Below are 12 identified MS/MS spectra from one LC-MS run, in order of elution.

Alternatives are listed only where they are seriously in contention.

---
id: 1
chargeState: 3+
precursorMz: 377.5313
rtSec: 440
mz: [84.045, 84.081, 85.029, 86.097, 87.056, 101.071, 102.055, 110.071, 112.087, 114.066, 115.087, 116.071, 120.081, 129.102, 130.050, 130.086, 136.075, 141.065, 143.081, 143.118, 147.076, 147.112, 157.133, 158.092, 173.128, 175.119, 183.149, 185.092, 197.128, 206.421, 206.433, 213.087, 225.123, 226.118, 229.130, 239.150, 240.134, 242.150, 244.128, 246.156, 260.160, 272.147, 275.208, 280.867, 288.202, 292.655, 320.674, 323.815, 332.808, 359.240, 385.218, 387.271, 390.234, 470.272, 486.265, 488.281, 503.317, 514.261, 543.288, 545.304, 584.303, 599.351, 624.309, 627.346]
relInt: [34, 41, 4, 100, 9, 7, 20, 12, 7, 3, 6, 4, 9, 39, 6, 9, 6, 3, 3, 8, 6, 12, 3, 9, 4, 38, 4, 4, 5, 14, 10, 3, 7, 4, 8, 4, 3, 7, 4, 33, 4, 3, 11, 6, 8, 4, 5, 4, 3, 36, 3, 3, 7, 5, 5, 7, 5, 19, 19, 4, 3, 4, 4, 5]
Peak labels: y1+ +R 175.119, y2+ +A 246.156, y3+ +L 359.240, y4+ +E 488.281, y5+ +G 545.304, b2+ +LQ 242.150, y1-NH3+ 158.092, y2-NH3+ 229.130, y4-H2O+ 470.272, b2-NH3+ 225.123, immonium E-H2O 84.045, immonium L/I 86.097, immonium N 87.056, immonium Q 101.071, immonium E 102.055, immonium R-NH3 112.087
Match: LQTENGELAR
Assignment confidence: firm, 99%
Calculated monoisotopic mass: 1129.5728 Da
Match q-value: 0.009
Protein match: Myosin-6 (Myh6, Q02566)
Location: 1282-1291
Taxon: Mus musculus

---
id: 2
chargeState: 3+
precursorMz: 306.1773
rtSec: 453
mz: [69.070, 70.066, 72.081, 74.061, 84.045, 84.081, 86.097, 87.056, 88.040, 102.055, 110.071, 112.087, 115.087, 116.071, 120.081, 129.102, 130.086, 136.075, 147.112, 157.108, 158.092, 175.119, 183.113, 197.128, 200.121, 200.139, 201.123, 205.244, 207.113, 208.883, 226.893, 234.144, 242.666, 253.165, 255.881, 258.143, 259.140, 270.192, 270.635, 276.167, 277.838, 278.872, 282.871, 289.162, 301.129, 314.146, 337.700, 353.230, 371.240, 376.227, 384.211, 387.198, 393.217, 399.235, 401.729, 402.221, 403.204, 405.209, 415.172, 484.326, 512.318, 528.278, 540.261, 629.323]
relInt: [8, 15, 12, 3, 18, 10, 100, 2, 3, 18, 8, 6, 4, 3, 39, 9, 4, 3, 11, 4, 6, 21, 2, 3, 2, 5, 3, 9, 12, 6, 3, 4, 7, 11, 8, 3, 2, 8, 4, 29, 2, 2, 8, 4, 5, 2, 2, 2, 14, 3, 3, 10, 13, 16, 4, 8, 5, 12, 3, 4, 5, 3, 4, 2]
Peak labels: y1+ +R 175.119, y2+ +T 276.167, y3+ +E 405.209, y6++ +REL 402.221, b2+ +IR 270.192, b3+ +E 399.235, b3++ 200.121, b4+ +L 512.318, y1-H2O+ 157.108, y1-NH3+ 158.092, y2-NH3+ 259.140, y3-H2O+ 387.198, y5-H2O+ 629.323, y6-H2O++ 393.217, b2-NH3+ 253.165, a3+ 371.240, a4+ 484.326, int RELE 528.278, immonium T 74.061, immonium E-H2O 84.045, immonium L/I 86.097, immonium E 102.055, immonium R-NH3 112.087
Match: IRELETR
Assignment confidence: firm, 99%
Calculated monoisotopic mass: 915.5138 Da
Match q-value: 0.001

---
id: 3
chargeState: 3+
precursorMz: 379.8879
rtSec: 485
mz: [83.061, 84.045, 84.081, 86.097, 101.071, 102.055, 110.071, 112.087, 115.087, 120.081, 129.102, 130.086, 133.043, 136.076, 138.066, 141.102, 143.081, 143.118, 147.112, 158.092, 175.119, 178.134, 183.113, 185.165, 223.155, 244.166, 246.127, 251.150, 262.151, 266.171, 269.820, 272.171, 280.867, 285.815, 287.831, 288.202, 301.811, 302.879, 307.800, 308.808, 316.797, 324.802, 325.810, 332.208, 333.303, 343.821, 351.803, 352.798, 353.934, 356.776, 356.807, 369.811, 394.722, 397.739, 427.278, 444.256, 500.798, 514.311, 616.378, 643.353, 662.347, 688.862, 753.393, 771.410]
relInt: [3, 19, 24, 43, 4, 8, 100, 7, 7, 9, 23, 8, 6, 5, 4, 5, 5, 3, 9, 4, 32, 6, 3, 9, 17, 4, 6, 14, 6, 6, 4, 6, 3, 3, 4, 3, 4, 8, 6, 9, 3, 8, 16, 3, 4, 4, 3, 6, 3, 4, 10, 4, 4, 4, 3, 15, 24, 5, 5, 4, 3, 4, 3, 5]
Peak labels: y1+ +R 175.119, y4++ +SLR 266.171, y6++ +QE 394.722, y7++ +V 444.256, y8++ +L 500.798, b2+ +HL 251.150, y1-NH3+ 158.092, y3-NH3+ 427.278, y4-NH3+ 514.311, y5-NH3+ 643.353, y6-NH3+ 771.410, b3-H2O+ 332.208, a2+ 223.155, immonium E-H2O 84.045, immonium L/I 86.097, immonium Q 101.071, immonium E 102.055, immonium H 110.071, immonium R-NH3 112.087
Match: HLVQESLRR
Assignment confidence: firm, 99%
Calculated monoisotopic mass: 1136.6414 Da
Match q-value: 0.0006
Protein match: Urocanate hydratase (Uroc1, Q8VC12)
Location: 377-385
Taxon: Mus musculus

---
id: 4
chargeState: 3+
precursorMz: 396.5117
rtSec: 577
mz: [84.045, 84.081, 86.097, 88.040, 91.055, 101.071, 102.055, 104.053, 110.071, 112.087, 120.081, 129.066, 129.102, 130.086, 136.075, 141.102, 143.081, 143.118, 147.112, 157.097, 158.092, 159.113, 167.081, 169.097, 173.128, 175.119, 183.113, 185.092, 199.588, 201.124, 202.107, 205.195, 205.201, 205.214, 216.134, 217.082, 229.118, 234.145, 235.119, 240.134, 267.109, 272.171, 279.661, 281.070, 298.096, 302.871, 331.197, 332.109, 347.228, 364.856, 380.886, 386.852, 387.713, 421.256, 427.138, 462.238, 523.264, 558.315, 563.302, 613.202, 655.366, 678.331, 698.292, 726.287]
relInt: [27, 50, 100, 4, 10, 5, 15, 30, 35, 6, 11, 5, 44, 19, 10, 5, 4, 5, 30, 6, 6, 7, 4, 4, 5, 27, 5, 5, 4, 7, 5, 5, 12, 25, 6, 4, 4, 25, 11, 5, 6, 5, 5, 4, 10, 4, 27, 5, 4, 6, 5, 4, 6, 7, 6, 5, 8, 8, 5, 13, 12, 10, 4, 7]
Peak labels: y1+ +K 147.112, y2+ +S 234.145, y3+ +P 331.197, y4+ +M 462.238, b2+ +C[Carbamidomethyl]H 298.096, b3+ +E 427.138, b5+ +EG 613.202, b6+ +L 726.287, y1-H2O+ 129.102, y1-NH3+ 130.086, y2-H2O+ 216.134, y3-H2O++ 157.097, a6+ 698.292, int PS-H2O 167.081, int PS 185.092, int HE 267.109, immonium E-H2O 84.045, immonium K-NH3 84.081, immonium L/I 86.097, immonium E 102.055, immonium M 104.053, immonium H 110.071
Match: C[Carbamidomethyl]HEEGLMPSK
Assignment confidence: firm, 99%
Calculated monoisotopic mass: 1186.5111 Da
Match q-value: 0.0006
Protein match: Laminin subunit beta-2 (Lamb2, Q61292)
Location: 750-759
Taxon: Mus musculus

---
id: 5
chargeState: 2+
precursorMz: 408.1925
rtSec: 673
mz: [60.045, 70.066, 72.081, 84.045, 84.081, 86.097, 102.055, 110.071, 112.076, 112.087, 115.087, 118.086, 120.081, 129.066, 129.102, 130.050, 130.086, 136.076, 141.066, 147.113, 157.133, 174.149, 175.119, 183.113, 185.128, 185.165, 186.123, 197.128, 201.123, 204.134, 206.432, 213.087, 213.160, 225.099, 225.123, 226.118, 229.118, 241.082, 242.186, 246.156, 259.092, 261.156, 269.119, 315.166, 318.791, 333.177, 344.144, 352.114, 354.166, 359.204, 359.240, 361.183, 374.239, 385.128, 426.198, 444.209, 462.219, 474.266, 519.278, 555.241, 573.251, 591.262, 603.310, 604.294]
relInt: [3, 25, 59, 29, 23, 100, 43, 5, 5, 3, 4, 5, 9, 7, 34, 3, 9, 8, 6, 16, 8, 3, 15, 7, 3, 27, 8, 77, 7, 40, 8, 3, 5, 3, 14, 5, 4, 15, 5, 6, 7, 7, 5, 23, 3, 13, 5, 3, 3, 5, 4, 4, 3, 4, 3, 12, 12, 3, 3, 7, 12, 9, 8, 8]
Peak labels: y1+ +K 147.113, y2+ +G 204.134, y3+ +E 333.177, y4+ +E 462.219, y5+ +E 591.262, b2+ +[Gln->pyro-Glu]-QL 225.123, b3+ +E 354.166, y1-H2O+ 129.102, y1-NH3+ 130.086, y2-H2O+ 186.123, y3-H2O+ 315.166, y4-H2O+ 444.209, y5-H2O+ 573.251, a1+ 84.045, a2+ 197.128, int EE-H2O 241.082, int EE 259.092, immonium K-NH3 84.081, immonium L/I 86.097, immonium E 102.055
Match: [Gln->pyro-Glu]-QLEEEGK
Assignment confidence: firm, 98%
Calculated monoisotopic mass: 814.3709 Da
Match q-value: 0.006
Protein match: Myosin-6 (Myh6, Q02566)
Location: 1320-1326
Taxon: Mus musculus

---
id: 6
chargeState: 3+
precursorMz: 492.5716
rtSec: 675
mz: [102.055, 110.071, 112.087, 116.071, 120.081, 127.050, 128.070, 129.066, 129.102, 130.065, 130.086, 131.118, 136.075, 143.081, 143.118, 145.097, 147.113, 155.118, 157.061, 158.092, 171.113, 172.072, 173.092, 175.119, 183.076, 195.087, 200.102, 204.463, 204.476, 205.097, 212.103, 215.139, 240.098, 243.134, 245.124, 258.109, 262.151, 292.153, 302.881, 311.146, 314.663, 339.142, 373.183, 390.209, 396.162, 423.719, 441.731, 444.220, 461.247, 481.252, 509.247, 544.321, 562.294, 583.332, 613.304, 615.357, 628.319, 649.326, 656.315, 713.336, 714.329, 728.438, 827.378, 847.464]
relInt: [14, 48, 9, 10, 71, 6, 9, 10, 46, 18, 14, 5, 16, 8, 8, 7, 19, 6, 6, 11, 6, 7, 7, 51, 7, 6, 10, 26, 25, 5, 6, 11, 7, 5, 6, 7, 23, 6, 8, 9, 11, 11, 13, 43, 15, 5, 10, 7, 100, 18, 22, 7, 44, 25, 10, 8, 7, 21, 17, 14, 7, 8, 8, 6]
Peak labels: y1+ +R 175.119, y2+ +S 262.151, y3+ +Q 390.209, y4+ +A 461.247, y5+ +T 562.294, y6+ +S 649.326, b4+ 339.142, b5+ +G 396.162, b6+ +L 509.247, b7+ +F 656.315, b8+ +G 713.336, b9+ +N 827.378, y1-NH3+ 158.092, y2-NH3+ 245.124, y3-NH3+ 373.183, y4-NH3+ 444.220, a4+ 311.146, a6+ 481.252, a7+ 628.319, int GL-CO 143.118, int TA-CO 145.097, int GL 171.113, int GN 172.072, int TA 173.092, int HG 195.087, int AQ 200.102, int FG 205.097, immonium H 110.071, immonium R-NH3 112.087, immonium F 120.081
Match: GGSHGLFGNSTAQSR
Assignment confidence: firm, 99%
Calculated monoisotopic mass: 1474.6913 Da
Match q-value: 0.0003
Protein match: Trinucleotide repeat-containing gene 6B protein (Tnrc6b, Q8BKI2)
Location: 1168-1182
Taxon: Mus musculus

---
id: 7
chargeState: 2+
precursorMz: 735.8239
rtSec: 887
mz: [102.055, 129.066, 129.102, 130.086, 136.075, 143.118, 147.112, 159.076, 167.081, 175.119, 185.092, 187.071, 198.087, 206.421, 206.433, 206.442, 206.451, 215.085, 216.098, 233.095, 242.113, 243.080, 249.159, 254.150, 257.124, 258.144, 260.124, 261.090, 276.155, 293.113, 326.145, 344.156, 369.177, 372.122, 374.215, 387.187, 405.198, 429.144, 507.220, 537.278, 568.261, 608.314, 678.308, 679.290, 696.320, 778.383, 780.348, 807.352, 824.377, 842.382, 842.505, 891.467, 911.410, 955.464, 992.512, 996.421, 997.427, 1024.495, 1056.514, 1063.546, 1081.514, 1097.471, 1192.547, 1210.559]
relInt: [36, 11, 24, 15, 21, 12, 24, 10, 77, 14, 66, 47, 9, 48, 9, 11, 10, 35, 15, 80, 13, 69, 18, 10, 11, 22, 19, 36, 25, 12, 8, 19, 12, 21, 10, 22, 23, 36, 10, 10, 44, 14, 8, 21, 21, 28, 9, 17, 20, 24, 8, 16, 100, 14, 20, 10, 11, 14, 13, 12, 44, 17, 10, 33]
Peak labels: y1+ +K 147.112, y2+ +E 276.155, y3+ +E 405.198, y4+ +Y 568.261, y5+ +Q 696.320, y6+ +Q 824.377, y7+ +S 911.410, y8+ +L 1024.495, y9+ +G 1081.514, y10+ +E 1210.559, b2+ +EM 261.090, y1-H2O+ 129.102, y1-NH3+ 130.086, y2-H2O+ 258.144, y3-H2O+ 387.187, y5-H2O+ 678.308, y5-NH3+ 679.290, y6-NH3+ 807.352, y10-H2O+ 1192.547, b2-H2O+ 243.080, b3-H2O+ 372.122, b4-H2O+ 429.144, a1+ 102.055, a2+ 233.095, int EG-CO 159.076, int EG 187.071, int SQ-H2O 198.087, int SQ 216.098, int QQ 257.124, int YE 293.113, int SQQ-H2O 326.145, int SQQ 344.156, int SQQY 507.220, immonium Y 136.075
Match: EMEGLSQQYEEK
Assignment confidence: firm, 99%
Calculated monoisotopic mass: 1469.6344 Da
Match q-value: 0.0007
Protein match: Myosin-11 (Myh11, O08638)
Location: 1400-1411
Taxon: Mus musculus

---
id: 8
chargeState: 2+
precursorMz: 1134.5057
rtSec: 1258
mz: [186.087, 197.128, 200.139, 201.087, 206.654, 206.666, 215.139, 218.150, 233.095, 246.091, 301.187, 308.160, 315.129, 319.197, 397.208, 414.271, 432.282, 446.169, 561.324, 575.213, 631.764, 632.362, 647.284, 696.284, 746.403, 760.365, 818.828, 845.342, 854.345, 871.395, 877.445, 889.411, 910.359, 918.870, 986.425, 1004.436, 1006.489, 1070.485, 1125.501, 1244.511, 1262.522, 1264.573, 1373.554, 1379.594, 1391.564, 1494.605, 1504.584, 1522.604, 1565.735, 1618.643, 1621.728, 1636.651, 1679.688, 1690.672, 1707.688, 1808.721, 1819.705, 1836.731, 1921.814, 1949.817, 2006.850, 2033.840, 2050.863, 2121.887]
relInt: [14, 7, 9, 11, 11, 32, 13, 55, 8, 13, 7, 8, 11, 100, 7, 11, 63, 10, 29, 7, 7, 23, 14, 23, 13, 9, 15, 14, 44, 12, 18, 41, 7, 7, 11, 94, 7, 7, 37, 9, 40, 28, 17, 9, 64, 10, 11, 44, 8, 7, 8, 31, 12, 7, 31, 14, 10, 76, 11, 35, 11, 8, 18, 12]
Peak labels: y2+ +AK 218.150, y3+ +T 319.197, y4+ +L 432.282, y5+ +E 561.324, y6+ +A 632.362, y7+ +N 746.403, y8+ +M 877.445, y9+ +E 1006.489, y11+ +EE 1264.573, y12+ +D 1379.594, y14+ +LE 1621.728, b5+ 647.284, b6+ +L 760.365, b7+ +E 889.411, b8+ +D 1004.436, b10+ +EE 1262.522, b10++ 631.764, b11+ +E 1391.564, b11++ 696.284, b12+ +M 1522.604, b13+ +N 1636.651, b13++ 818.828, b14+ +A 1707.688, b14++ 854.345, b15+ +E 1836.731, b15++ 918.870, b16+ +L 1949.817, b17+ +T 2050.863, b18+ +A 2121.887, y2-H2O+ 200.139, y3-H2O+ 301.187, y4-H2O+ 414.271, b7-H2O+ 871.395, b8-H2O+ 986.425, b10-H2O+ 1244.511, b11-H2O+ 1373.554, b12-H2O+ 1504.584, b13-H2O+ 1618.643, b14-NH3+ 1690.672, b14-H2O++ 845.342, b15-NH3+ 1819.705, b15-NH3++ 910.359, b17-NH3+ 2033.840, a2+ 233.095, a12+ 1494.605, a14+ 1679.688, a15+ 1808.721, a16+ 1921.814, p-H2O++ 1125.501, int NA 186.087, int LT-H2O 197.128, int AE 201.087, int LT 215.139, int MN 246.091, int NAE 315.129, int EMNA 446.169
Match: EMTERLEDEEEMNAELTAK
Assignment confidence: firm, 99%
Calculated monoisotopic mass: 2266.9933 Da
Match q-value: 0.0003

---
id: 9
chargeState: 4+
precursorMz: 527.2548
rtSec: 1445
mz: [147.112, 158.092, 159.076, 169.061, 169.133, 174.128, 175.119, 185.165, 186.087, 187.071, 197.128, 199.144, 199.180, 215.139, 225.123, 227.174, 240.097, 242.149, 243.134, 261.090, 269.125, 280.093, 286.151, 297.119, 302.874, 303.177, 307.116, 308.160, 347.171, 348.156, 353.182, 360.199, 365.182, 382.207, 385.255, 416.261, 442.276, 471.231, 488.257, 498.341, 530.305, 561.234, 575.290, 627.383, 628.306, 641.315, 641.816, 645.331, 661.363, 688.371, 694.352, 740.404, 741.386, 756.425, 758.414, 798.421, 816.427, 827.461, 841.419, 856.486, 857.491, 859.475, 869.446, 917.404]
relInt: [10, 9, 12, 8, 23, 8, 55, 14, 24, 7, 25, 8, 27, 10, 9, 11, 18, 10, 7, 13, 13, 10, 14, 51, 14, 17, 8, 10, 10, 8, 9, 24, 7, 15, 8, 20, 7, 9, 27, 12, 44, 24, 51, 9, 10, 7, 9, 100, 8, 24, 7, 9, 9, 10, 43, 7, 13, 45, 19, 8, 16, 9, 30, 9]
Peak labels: y1+ +R 175.119, y3+ +AN 360.199, y4+ +Q 488.257, y5+ +S 575.290, y6+ +L 688.371, y7+ +Q 816.427, b5+ 561.234, b8+ +LNE 917.404, y1-NH3+ 158.092, y4-NH3+ 471.231, y7-H2O+ 798.421
Match: KMEGDLNEMEIQLSQANR
Assignment confidence: good, 90%
Calculated monoisotopic mass: 2104.9881 Da
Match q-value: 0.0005

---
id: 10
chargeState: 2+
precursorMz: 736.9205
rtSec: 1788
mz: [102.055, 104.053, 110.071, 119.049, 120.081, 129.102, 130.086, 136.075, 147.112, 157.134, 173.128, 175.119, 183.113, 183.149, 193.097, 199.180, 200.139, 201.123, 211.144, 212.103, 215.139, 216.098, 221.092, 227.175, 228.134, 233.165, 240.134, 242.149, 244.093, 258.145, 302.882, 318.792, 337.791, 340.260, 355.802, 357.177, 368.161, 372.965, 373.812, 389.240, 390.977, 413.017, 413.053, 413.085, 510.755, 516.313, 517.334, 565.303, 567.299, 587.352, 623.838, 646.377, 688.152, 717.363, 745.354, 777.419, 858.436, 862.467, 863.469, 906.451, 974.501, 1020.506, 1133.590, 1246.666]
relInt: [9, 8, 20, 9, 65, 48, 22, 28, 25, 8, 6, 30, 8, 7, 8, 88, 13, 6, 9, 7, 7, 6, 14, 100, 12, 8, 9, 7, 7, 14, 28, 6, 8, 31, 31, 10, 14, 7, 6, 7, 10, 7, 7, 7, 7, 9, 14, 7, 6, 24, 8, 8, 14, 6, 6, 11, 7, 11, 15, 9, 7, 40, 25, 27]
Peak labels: y1+ +K 147.112, y3+ +LE 389.240, y4+ +K 517.334, y5+ +E 646.377, y6+ +M 777.419, y7+ +E 906.451, y8+ +N 1020.506, y8++ 510.755, y9+ +L 1133.590, y9++ 567.299, y10+ +L 1246.666, y10++ 623.838, b2+ +IL 227.175, b3+ +L 340.260, y1-H2O+ 129.102, y1-NH3+ 130.086, y2-H2O+ 258.145, a2+ 199.180, int LN-CO 200.139, int NE-CO 216.098, int LN 228.134, int NE 244.093, int LNE 357.177, immonium E 102.055, immonium M 104.053
Match: ILLLNEMEKLEK
Assignment confidence: firm, 99%
Calculated monoisotopic mass: 1471.8320 Da
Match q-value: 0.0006
Protein match: Glycogen debranching enzyme (Agl, F8VPN4)
Location: 9-20
Taxon: Mus musculus

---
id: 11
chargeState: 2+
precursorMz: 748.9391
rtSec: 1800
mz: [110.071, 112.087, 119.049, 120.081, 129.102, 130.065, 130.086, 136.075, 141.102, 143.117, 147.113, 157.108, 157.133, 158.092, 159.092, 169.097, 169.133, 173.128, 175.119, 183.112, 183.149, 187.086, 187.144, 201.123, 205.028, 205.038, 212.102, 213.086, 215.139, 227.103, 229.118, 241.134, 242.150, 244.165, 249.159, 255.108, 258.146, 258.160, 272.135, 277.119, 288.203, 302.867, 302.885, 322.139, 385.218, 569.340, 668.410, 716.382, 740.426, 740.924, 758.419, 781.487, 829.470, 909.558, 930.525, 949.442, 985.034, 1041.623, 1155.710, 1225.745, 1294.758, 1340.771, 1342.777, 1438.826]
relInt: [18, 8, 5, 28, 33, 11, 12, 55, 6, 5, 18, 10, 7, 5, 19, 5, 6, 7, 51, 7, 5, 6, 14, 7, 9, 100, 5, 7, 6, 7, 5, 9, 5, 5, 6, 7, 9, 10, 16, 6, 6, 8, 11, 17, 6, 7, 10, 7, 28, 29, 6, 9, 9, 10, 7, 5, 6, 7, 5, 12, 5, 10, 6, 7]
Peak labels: y1+ +R 175.119, y2+ +I 288.203, y5+ +QWN 716.382, y6+ +I 829.470, y8+ +LV 1041.623, y10+ +AL 1225.745, y11+ +D 1340.771, b2+ +RD 272.135, b5+ +ALL 569.340, b6+ +V 668.410, b7+ +I 781.487, b8+ +Q 909.558, y1-H2O+ 157.108, y1-NH3+ 158.092, y3-NH3+ 385.218, b2-NH3+ 255.108, p-NH3++ 740.426, immonium R-NH3 112.087, immonium W 159.092, p-NH3++ M+1 740.924
Match: RDALLVIQWNIR
Assignment confidence: firm, 99%
Calculated monoisotopic mass: 1495.8623 Da
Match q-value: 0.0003
Protein match: Myosin-6 (Myh6, Q02566)
Location: 810-821
Taxon: Mus musculus

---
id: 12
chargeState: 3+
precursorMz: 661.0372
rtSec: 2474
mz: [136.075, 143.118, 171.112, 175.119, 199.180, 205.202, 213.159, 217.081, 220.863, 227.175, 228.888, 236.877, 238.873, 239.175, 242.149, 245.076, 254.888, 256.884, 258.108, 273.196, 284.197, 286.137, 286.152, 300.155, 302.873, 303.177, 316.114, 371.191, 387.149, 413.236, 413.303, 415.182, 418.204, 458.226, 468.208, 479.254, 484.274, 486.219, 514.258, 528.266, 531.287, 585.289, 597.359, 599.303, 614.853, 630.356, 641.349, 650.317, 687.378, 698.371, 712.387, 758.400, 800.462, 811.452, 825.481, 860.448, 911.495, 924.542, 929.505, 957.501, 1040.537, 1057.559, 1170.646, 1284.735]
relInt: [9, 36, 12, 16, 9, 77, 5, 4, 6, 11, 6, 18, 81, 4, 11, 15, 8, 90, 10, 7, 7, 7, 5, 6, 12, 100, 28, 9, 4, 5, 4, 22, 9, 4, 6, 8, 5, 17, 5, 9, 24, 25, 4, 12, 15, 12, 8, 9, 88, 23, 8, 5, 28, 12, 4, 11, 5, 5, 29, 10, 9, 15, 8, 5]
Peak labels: y1+ +R 175.119, y2+ +Q 303.177, y3+ +D 418.204, y4+ +L 531.287, y5+ +V 630.356, y6+ +G 687.378, y7+ +I 800.462, y8+ +E 929.505, y9+ +Q 1057.559, y10+ +L 1170.646, b2+ +AV 171.112, b3+ +D 286.137, b4+ +E 415.182, b5+ +A 486.219, b6+ +V 585.289, b7+ +I 698.371, b8+ +L 811.452, b9+ +L 924.542, y2-NH3+ 286.152, y4-NH3+ 514.258, y8-H2O+ 911.495, y9-NH3+ 1040.537, b5-H2O+ 468.208, a2+ 143.118, a5+ 458.226, int IL-CO 199.180, int VI 213.159, int DE-CO 217.081, int IL 227.175, int LQ 242.149, int DE 245.076, int QE 258.108, int AVI 284.197, int EAV 300.155, int DEA 316.114, int LQE 371.191, int EAVI 413.236, int LLQE 484.274
Match: AVDEAVILLQEIGVLDQR
Assignment confidence: firm, 99%
Calculated monoisotopic mass: 1980.0892 Da
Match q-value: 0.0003
Protein match: ATP-dependent RNA helicase DHX30 (Dhx30, Q99PU8)
Location: 870-887
Taxon: Mus musculus

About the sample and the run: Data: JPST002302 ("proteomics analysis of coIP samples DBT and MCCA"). The sample is from Mus musculus. Sample details: genotype: wild type; treatment: IgG control pull-down. Digestion of the proteins employed trypsin. These are HCD spectra acquired on Q Exactive.